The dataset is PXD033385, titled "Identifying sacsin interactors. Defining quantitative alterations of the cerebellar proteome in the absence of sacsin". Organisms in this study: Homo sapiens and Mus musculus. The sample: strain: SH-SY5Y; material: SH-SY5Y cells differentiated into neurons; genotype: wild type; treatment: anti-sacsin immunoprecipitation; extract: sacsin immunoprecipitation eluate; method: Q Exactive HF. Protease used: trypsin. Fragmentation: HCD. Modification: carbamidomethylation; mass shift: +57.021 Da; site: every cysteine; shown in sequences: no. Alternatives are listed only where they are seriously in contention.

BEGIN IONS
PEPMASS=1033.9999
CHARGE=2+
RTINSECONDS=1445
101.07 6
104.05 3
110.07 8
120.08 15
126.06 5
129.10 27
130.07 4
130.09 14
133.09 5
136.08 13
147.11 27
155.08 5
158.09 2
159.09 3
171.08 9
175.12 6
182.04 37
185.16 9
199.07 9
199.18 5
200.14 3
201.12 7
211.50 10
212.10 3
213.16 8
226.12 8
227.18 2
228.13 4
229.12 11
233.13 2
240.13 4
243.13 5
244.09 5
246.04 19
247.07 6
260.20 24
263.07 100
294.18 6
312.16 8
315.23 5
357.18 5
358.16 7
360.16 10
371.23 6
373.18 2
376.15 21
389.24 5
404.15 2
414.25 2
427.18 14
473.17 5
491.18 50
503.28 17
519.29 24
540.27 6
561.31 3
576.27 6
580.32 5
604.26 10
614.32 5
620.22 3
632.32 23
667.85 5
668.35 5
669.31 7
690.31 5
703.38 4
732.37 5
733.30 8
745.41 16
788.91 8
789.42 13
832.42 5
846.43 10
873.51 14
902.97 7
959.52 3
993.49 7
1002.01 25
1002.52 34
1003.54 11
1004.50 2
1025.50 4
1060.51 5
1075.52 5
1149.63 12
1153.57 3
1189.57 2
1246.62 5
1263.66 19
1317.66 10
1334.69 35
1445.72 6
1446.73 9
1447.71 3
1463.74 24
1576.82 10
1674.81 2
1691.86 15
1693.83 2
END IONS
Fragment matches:
147.11: y1 +K
260.20: y2 +L
389.24: y3 +E
503.28: y4 +N
632.32: y5 +E
745.41: y6 +I
873.51: y7 +K
1149.63: y9 +FE
1263.66: y10 +N
1334.69: y11 +A
667.85: y11²⁺
1463.74: y12 +E
732.37: y12²⁺
1576.82: y13 +L
788.91: y13²⁺
1691.86: y14 +D
846.43: y14²⁺
902.97: y15²⁺ +I
263.07: b2 +DM[Oxidation]
376.15: b3 +I
491.18: b4 +D
604.26: b5 +L
129.10: y1-H2O
130.09: y1-NH3
371.23: y3-H2O
614.32: y5-H2O
1445.72: y12-H2O
199.07: b2-CH4SO
312.16: b3-CH4SO
427.18: b4-CH4SO
473.17: b4-H2O
540.27: b5-CH4SO
669.31: b6-CH4SO
576.27: a5
1002.01: parent-CH4SO²⁺
1025.50: parent-NH3²⁺
201.12: internal ID-CO
229.12: internal ID
243.13: internal LE
244.09: internal EN
357.18: internal IEN
358.16: internal DLE
104.05: imm. M
120.08: imm. F
668.35: y11²⁺ iso1
789.42: y13²⁺ iso1
1002.52: parent-CH4SO²⁺ iso1
1446.73: y12-H2O iso1
Top hit: DM[Oxidation]IDLEANFEKIENELK (99%)
PTMs: oxidation on M2 | Share of listed intensity explained: 68% | Cleavages seen: 14 of 16 | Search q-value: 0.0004 | Precursor neutral mass: 2065.985 Da